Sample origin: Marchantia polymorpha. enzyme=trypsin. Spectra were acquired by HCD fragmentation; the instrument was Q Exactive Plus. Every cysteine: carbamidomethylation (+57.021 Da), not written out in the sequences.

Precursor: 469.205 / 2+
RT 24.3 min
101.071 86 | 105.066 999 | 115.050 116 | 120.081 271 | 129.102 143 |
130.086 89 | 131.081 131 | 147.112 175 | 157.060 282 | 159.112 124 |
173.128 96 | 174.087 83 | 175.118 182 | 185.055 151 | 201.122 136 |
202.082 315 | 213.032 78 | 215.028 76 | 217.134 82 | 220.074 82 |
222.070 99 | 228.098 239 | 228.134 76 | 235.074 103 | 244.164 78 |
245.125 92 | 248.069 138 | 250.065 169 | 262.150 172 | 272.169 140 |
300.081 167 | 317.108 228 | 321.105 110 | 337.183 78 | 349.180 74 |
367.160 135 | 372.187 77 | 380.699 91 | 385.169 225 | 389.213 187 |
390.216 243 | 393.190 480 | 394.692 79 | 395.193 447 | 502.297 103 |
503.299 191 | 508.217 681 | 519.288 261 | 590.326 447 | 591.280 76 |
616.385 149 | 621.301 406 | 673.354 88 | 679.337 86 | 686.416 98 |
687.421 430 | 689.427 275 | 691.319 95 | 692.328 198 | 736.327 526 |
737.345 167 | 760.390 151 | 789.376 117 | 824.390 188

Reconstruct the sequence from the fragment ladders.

The precursor's neutral mass is 936.395 Da, given m/z 469.205 and charge 2+.

y ions read from the C-terminal end; the starting point is water plus a proton (19.018):
y1 175.118: +156.100 = R
y2 262.150: +87.032 = S
y3 393.190: +131.040 = M
y4 508.217: +115.027 = D
y5 621.301: +113.084 = L/I
y6 736.327: +115.026 = D
Going from the last y ion to the whole peptide (MH+): 201.08 = a gap that may be N + S (this step gives no order)

b ladder, read from the N-terminal end, beginning with a proton (1.007):
b2 202.082: +201.075 = a gap that may be N + S (this step gives no order)
b3 317.108: +115.026 = D

So far the sequence reads [gap 201.075]DLDMSR, with masses in place of the unread parts. L stands for leucine or isoleucine, which have the same mass.

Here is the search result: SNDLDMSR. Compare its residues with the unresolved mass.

The gap of 201.075 is SN, calculated 201.075.
Peptide mass: 936.397 Da (calculated).

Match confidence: 99%
Fragment assignments: y4 (508.217), y6 (736.327), y3 (393.190), y5 (621.301), b2 (202.082), b3 (317.108), y1 (175.118), y2 (262.150), b3-NH3 (300.081), b2-NH3 (185.055), y2-NH3 (245.125), a2 (174.087)
Likely also present: ISM[+15.9949]AGLSSR [z=2] - b2 (201.122), y3 (349.180), y5 (519.288), y6 (590.326), y8 (824.390)